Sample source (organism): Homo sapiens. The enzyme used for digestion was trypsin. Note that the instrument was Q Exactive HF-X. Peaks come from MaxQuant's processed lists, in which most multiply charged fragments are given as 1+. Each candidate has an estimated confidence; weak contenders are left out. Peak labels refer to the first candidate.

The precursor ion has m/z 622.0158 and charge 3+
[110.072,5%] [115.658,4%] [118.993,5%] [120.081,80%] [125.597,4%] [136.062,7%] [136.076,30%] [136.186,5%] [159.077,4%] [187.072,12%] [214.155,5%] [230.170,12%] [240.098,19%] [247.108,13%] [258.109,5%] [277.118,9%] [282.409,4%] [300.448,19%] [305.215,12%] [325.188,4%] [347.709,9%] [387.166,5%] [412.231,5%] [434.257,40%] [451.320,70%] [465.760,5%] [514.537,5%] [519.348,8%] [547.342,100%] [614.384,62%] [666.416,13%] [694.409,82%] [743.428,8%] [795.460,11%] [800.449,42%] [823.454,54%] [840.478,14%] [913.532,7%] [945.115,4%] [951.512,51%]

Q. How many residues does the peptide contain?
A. Residues: 10.

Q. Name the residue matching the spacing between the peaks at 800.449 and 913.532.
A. Delta = 113.083; match: leucine or isoleucine (L/I) (residue mass 113.084).

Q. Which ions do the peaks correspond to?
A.
547.342 → b2
694.409 → b3
120.081 → imm(F)
451.320 → y1
614.384 → y2
823.454 → b4
951.512 → b5
800.449 → y4
434.257 → b1
136.076 → imm(Y)
240.098 → EQ-H2O internal
666.416 → a3
305.215 → whole tag
187.072 → GE internal
795.460 → a4
277.118 → FE internal
519.348 → a2
743.428 → y3
913.532 → y5
258.109 → EQ internal
159.077 → GE-CO internal

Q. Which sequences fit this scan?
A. (tmtpro)-ELFEQLGEYK(tmtpro)
Conf.: 99%

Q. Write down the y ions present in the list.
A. y1, y2, y3, y4 and y5.

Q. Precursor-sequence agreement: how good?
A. Since the calculated m/z is 622.0164, the error works out to -1.0 ppm.